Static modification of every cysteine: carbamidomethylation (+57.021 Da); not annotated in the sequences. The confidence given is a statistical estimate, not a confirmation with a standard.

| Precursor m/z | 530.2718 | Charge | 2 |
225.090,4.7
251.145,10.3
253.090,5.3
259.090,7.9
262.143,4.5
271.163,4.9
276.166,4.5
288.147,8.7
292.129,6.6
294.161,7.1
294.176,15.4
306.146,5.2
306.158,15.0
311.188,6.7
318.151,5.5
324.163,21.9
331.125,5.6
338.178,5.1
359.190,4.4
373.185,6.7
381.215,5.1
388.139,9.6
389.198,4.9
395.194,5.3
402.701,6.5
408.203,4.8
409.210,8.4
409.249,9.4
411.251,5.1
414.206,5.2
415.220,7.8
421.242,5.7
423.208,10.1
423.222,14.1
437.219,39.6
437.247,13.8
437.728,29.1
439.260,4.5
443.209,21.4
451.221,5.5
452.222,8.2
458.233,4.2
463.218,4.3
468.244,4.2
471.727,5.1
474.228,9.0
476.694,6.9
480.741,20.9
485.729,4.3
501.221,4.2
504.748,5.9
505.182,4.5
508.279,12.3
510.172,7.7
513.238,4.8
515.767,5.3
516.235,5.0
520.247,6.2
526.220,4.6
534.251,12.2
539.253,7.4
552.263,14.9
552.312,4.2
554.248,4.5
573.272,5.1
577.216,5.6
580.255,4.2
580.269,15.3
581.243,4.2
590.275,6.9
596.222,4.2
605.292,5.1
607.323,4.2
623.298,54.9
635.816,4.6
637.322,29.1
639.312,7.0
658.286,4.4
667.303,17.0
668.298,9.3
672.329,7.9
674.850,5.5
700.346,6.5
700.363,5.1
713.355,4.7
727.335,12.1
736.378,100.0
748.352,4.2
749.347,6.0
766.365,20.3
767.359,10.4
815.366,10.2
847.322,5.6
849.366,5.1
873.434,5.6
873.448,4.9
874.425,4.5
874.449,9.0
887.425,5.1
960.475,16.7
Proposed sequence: VSHLAEEFK
Conf.: near certain, 99%
Elemental formula: C48H74N12O15
Monoisotopic mass: 1058.5397 Da
Mass error: -10.0 ppm
Intensity explained: 48%
Bonds covered: 7 of 8
Assignments:
y6: 736.378
y5: 623.298
y7 2+: 437.219
b6: 637.322
b3: 324.163
int(LAEE): 443.209
y8 2+: 480.741
b7: 766.365
y8: 960.475
y2: 294.176
b3-H2O: 306.158
y4: 552.263
y3: 423.222
b4: 437.247
b5: 508.279
y4-H2O: 534.251
a4: 409.249
int(EE): 259.090
int(SHL): 338.178
y5-H2O: 605.292
y8-H2O 2+: 471.727
y7: 873.448
y2-H2O: 276.166
b7-H2O: 748.352

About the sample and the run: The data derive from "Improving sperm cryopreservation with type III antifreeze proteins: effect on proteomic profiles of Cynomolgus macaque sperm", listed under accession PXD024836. Conditions of this sample: organism: Macaca fascicularis; material: sperm. Protease: trypsin. For these measurements the instrument was timsTOF Pro.